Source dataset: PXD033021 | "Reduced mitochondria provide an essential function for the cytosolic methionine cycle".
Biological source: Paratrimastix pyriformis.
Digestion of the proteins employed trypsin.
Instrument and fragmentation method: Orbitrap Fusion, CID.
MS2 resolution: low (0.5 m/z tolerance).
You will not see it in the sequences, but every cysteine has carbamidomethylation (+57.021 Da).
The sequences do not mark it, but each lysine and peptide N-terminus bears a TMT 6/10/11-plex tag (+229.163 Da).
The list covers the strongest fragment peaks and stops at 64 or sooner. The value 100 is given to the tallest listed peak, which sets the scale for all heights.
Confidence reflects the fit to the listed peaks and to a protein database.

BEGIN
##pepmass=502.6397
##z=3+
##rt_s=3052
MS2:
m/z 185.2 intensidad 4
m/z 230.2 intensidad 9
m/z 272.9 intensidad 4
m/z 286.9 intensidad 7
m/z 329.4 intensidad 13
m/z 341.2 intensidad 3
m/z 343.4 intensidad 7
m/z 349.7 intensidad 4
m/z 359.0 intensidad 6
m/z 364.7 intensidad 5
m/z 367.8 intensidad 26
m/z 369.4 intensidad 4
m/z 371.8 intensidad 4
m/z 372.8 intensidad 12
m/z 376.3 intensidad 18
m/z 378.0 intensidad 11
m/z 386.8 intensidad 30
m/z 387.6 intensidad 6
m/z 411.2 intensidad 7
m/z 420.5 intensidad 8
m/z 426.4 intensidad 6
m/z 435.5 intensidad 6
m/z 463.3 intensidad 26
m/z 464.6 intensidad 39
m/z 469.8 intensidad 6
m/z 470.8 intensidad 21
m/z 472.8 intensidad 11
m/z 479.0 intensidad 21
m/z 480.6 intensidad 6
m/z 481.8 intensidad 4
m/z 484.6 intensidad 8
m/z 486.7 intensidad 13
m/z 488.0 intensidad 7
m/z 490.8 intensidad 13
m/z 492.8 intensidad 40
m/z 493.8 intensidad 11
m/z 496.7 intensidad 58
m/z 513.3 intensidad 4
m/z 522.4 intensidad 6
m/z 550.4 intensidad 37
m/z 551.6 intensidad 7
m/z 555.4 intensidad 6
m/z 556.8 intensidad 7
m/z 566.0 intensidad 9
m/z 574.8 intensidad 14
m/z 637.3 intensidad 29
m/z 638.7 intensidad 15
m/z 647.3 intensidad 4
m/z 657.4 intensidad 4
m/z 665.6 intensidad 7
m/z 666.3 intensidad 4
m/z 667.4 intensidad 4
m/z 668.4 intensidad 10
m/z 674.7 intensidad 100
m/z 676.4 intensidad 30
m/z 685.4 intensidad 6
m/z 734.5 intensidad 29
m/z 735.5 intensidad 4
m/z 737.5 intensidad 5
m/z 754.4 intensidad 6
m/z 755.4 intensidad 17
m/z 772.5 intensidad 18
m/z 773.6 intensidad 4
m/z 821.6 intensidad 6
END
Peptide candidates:
  RVSISPSSSK	firm
PTMs: only the fixed ones
Formula: C59[13C]8H118N16[15N]2O20
Calculated mass: 1504.8979 Da
Error: -0.4 ppm
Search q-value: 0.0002
Protein's organism: Paratrimastix pyriformis
Precursor neutral mass: 1504.897 Da
Residues whose order the peaks leave open: R1-I4
Fragment assignments:
y5++: 367.8
y1+: 376.3
b5-H2O++: 378.0
b5++: 386.8
b6++: 435.5
y2+: 463.3
b7++: 479.0
precursor-H2O+++: 496.7
b8++: 522.4
y3+: 550.4
b3-NH3+: 555.4
b9++: 566.0
y4+: 637.3
b4-H2O+: 667.4
b4-NH3+: 668.4
b4+: 685.4
y5+: 734.5
y5+ M+1: 735.5
b5+: 772.5
b5+ M+1: 773.6
y6+: 821.6